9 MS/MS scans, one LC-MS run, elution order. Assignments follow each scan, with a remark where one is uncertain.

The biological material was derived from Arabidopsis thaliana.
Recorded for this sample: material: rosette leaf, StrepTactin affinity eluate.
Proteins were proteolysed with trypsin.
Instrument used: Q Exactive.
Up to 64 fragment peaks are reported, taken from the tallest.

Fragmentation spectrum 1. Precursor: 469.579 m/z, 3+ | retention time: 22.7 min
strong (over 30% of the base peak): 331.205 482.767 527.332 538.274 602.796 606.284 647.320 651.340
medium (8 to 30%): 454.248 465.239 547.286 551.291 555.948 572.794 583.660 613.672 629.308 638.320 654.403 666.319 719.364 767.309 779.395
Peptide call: LAEEGKLDPVVGR with an aluminium ion in place of three protons (+23.958 Da) (unlocalised)
Posterior probability: 90%
Precursor neutral mass: 1405.715 Da
Peak identities: y5 527.332; y12 2+ 647.320; y3 331.205; y9 2+ 482.767; y11-H2O 2+ 602.796; y10-H2O 2+ 538.274; y12-H2O 2+ 638.320; y8 2+ 454.248; y6 666.319; y10 2+ 547.286; y7 779.395

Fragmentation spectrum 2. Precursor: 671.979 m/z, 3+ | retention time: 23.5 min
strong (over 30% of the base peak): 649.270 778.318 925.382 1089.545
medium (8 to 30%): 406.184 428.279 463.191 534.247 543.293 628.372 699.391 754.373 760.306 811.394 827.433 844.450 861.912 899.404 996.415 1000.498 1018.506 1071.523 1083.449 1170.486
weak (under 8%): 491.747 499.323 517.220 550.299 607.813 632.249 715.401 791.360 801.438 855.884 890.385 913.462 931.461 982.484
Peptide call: SKVLAESESSAFEDQC[Carbamidomethyl]GR[Methyl]
Posterior probability: 85%
Formula: C82H132N24O33S; Explained intensity: 80%; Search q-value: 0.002; Precursor neutral mass: 2012.915 Da
Peak identities: y6 778.318; y7 925.382; y5 649.270; b11 1089.545; y4 534.247; y8 996.415; b11-H2O 1071.523; y3 406.184; y6-H2O 760.306; y9 1083.449; b10-H2O 1000.498; y10 1170.486; b8 844.450; b10 1018.506; b4 428.279; b6 628.372; y7 2+ 463.191; b9 931.461; y4-NH3 517.220; b5 499.323; b9-H2O 913.462; b7 715.401; y5-NH3 632.249

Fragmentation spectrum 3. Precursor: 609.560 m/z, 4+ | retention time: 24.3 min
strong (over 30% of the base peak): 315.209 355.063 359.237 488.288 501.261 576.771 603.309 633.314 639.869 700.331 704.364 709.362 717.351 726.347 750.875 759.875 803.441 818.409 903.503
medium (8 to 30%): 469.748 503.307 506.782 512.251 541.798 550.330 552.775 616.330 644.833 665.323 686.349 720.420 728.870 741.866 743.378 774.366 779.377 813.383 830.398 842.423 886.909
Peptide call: VHTVLISTQH[Carbamidomethyl]DETVTNDEIAR
Posterior probability: 35%
Other contenders: VHTVLISTQHD[Carbamidomethyl]ETVTNDEIAR (confidence 20%); VHTVLISTQHDE[Carbamidomethyl]TVTNDEIAR (confidence 15%)
Localization is not certain.
Precursor neutral mass: 2434.211 Da
Peak identities (best match): b13-H2O 2+ 750.875; y6 717.351; y7 818.409; y6-NH3 700.331; y5 603.309; b13 2+ 759.875; y4 488.288; b12 2+ 709.362; y3 359.237; b5 550.330; y20 3+ 779.377; y15 2+ 886.909; b11 2+ 644.833

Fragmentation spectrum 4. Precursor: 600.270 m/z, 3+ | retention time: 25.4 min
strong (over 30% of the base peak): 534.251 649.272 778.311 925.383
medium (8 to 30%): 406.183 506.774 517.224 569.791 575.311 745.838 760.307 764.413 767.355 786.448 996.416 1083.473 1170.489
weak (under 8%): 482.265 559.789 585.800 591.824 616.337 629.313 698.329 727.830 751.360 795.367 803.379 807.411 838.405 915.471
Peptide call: VLAESESSAFEDQC[Carbamidomethyl]GR[Methyl]
Posterior probability: 85%
Formula: C73H115N21O30S; Explained intensity: 76%; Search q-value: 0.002; Precursor neutral mass: 1797.788 Da
Peak identities: y6 778.311; y5 649.272; y7 925.383; y4 534.251; y8 996.416; y6-H2O 760.307; y3 406.183; y10 1170.489; y9 1083.473; y4-NH3 517.224; b6 629.313; b7-H2O 698.329; b5-H2O 482.265; b8 803.379

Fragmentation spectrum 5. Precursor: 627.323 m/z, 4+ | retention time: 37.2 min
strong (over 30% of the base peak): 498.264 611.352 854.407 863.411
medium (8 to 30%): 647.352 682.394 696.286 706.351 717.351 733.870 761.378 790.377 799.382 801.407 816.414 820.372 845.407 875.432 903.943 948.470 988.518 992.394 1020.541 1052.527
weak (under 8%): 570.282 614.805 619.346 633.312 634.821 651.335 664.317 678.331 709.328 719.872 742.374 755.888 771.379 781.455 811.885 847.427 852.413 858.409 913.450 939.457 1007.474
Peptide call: NAQYRLELQQSLEQVALPEPR and an aluminium ion in place of three protons (+23.958 Da), position not fixed by the fragments
Posterior probability: 40%
Precursor neutral mass: 2505.263 Da
Peak identities: y4 498.264; b14 2+ 863.411; b14-H2O 2+ 854.407; y5 611.352; b13 2+ 799.382; y6 682.394; b7 875.432; b15-H2O 2+ 903.943; b8 988.518; b13-H2O 2+ 790.377; y14 2+ 816.414; b16 2+ 948.470; b7-NH3 858.409; b16-H2O 2+ 939.457; b5 633.312; y7 781.455

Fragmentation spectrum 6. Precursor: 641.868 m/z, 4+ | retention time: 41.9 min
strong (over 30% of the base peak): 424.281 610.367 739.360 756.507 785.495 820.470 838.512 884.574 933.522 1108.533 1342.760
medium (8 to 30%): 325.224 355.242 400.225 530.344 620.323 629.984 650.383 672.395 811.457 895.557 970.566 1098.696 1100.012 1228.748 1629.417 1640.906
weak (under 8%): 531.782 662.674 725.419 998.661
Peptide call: FQPVKVPEPTVDETIQILK[Carbamidomethyl]GLR
Posterior probability: 35%
Precursor neutral mass: 2563.443 Da
Peak identities: y14 2+ 820.470; y16 2+ 933.522; y7 884.574; y11 1342.760; y6 756.507; y14-H2O 2+ 811.457; y9 1098.696; internal PVK 325.224; y4 530.344; internal PVKVPE 650.383

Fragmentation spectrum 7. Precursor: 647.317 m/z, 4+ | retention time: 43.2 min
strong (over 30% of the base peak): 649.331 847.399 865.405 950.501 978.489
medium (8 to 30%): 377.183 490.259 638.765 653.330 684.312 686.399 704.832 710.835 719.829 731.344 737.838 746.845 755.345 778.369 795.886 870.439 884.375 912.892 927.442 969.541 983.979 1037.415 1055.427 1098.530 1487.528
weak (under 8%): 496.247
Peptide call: unidentified
Precursor neutral mass: 2585.239 Da

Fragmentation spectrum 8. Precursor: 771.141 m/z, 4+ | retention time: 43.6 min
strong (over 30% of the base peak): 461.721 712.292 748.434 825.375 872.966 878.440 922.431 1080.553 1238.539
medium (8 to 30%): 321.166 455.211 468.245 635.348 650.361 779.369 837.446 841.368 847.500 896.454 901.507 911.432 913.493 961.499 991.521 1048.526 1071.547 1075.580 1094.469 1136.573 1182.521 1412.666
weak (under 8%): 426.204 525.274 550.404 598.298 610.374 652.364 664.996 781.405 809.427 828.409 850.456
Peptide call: VVDLAHLVASKWPGAEAVGSGDPLE[Methyl]DFC[Carbamidomethyl]K
Posterior probability: 20%
Other contenders: VVDLAHLVASKWPGAEAVGSGDPLED[Methyl]FC[Carbamidomethyl]K (confidence 15%)
Localization is not certain.
Precursor neutral mass: 3080.535 Da
Peak identities (best match): y7 922.431; y7 2+ 461.721; b17 2+ 872.966; b22 2+ 1080.553; y5 712.292; y11 1238.539; b7 748.434; y6 825.375; b16 2+ 837.446; b18-H2O 2+ 913.493; b6 635.348; b8 847.500; y9 1094.469; b22-H2O 2+ 1071.547

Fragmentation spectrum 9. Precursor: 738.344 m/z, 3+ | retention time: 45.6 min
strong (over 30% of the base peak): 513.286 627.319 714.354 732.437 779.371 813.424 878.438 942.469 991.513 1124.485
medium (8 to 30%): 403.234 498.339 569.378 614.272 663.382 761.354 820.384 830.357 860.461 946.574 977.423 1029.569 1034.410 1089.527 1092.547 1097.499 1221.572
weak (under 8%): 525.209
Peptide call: [Formyl]-NKDDIFSEFFEVSNPSGPR
Posterior probability: 50%
Other contenders: NKDDIFS[Formyl]EFFEVSNPSGPR (confidence 5%)
Localization is not certain.
Precursor neutral mass: 2212.010 Da
Peak identities (best match): y7 714.354; y5 513.286; y8 813.424; y9 942.469; b9 1124.485; y6 627.319; y10 1089.527; b8 977.423; b6 761.354; b7-H2O 830.357; b5 614.272